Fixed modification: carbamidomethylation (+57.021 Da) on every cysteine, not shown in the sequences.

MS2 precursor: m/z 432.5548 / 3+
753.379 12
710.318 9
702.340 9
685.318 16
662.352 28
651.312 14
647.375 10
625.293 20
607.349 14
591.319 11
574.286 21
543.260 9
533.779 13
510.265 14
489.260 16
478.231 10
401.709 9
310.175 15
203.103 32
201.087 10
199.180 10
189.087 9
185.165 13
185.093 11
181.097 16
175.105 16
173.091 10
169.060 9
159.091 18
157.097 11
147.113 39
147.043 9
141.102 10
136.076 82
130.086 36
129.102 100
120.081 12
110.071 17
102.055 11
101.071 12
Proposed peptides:
- IPASQVQEHMR (confidence 0.60)
- TDFWRELSNK (confidence 0.10)
More than one sequence is compatible with the scan.
Measured neutral mass: 1294.643 Da
Labelled peaks under the best match: y9++ = 543.260, imm(Q) = 101.071, imm(E) = 102.055, imm(H) = 110.071

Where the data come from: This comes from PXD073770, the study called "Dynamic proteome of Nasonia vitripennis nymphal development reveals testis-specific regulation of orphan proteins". Source species: Nasonia vitripennis. Proteolysis: trypsin. What were the spectra measured on? Q Exactive HF.